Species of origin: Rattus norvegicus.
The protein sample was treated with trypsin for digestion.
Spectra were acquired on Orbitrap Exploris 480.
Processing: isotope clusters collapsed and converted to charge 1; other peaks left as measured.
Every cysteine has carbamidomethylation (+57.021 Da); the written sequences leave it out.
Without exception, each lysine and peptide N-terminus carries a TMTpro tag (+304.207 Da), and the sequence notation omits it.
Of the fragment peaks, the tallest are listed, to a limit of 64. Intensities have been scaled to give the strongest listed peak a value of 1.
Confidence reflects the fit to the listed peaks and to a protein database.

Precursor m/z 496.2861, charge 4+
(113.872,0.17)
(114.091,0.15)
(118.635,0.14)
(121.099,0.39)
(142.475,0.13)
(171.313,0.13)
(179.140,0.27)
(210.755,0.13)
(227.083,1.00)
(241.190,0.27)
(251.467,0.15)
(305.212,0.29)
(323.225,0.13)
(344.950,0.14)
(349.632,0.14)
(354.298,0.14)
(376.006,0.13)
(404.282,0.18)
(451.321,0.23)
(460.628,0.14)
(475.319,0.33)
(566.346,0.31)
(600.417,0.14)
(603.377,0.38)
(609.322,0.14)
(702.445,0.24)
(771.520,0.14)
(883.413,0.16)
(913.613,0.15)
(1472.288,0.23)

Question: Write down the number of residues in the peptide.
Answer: A total of 13 residues.

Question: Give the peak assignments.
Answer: y(1) = 451.321, y(2) = 566.346, b(1) = 404.282, b(2) = 475.319, b(4) = 603.377, b(5) = 702.445, whole tag = 305.212

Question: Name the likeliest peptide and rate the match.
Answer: VAAGVLCELAQDK
How sure: near certain

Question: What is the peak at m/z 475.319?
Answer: Assignment for m/z 475.319: b(2), i.e. the first 2 residues (VA), charge 1+.